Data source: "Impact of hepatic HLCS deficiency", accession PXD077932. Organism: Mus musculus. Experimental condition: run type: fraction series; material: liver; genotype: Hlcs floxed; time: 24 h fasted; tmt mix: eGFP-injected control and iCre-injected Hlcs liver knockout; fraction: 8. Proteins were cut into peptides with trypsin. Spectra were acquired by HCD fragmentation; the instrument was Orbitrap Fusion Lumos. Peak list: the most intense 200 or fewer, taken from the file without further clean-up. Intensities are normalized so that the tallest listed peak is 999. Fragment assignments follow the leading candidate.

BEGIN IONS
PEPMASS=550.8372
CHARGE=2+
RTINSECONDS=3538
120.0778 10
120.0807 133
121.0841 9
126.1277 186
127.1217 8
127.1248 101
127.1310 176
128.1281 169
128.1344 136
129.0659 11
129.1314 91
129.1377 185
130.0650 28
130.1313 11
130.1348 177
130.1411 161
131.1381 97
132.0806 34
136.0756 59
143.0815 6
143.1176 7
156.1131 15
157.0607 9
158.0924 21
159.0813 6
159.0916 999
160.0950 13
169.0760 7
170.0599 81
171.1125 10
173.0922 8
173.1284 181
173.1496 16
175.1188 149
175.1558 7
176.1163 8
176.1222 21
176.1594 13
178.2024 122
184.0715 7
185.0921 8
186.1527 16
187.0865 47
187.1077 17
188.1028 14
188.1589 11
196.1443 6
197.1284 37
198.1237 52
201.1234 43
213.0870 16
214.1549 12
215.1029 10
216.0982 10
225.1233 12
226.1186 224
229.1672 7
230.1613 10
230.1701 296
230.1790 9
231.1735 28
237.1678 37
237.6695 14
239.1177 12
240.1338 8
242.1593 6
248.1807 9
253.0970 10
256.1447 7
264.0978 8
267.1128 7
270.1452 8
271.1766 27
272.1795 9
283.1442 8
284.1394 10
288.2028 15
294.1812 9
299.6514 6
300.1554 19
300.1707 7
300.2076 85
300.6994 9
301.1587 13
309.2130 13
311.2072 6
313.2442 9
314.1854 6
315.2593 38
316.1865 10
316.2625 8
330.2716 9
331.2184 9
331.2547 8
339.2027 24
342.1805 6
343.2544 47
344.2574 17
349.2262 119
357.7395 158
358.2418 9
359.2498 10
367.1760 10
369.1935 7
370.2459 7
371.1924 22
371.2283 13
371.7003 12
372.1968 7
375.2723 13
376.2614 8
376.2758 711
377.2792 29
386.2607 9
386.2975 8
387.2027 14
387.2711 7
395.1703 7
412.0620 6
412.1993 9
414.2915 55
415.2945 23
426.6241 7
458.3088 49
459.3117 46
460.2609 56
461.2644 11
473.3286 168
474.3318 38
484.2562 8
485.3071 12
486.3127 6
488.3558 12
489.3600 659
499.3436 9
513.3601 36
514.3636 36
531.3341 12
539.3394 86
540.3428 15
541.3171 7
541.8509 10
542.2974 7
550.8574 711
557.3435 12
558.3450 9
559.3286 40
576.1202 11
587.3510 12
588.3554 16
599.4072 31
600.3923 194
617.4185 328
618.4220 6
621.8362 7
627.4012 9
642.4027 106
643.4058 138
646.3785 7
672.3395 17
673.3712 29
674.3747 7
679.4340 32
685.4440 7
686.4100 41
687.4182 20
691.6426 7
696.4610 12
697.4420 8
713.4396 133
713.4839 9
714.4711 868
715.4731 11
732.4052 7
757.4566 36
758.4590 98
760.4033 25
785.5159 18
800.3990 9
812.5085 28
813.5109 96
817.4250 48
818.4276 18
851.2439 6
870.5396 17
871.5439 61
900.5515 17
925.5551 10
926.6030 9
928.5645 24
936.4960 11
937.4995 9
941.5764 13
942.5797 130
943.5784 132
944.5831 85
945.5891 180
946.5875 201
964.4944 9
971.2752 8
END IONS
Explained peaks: 126.1277: reporter; 127.1217: reporter; 127.1248: reporter; 127.1310: reporter; 128.1281: reporter; 128.1344: reporter; 129.1314: reporter; 129.1377: reporter; 130.1313: reporter; 130.1348: reporter; 130.1411: reporter; 131.1381: reporter; 159.0916: imm. W; 160.0950: imm. W+i; 173.1284: a2; 198.1237: int(PQ-CO); 201.1234: b2; 226.1186: int(PQ); 230.1701: intact tag; 231.1735: intact tag+i; 256.1447: int(WP-CO); 284.1394: int(WP); 300.1707: int(LW); 339.2027: int(PQI); 349.2262: y4-NH3²⁺; 357.7395: y4²⁺; 358.2418: y4²⁺+i; 359.2498: y1-NH3; 369.1935: b3-H2O; 376.2758: y1; 377.2792: y1+i; 387.2027: b3; 412.1993: int(WPQ); 484.2562: b4; 489.3600: y2; 599.4072: y3-H2O; 600.3923: y3-NH3; 617.4185: y3; 618.4220: y3+i; 696.4610: y4-H2O; 697.4420: y4-NH3; 714.4711: y4; 715.4731: y4+i; 900.5515: y5
Best hit: SLWPQIK(tmt) [0.95]
PTMs: a TMT 6/10/11-plex tag on K7
Calculated monoisotopic mass: 1099.6593 Da
Explained intensity: 57%
Protein match: Delta-1-pyrroline-5-carboxylate dehydrogenase, mitochondrial (Aldh4a1, Q8CHT0)
Position in protein: 358-364
Precursor neutral mass: 1099.660 Da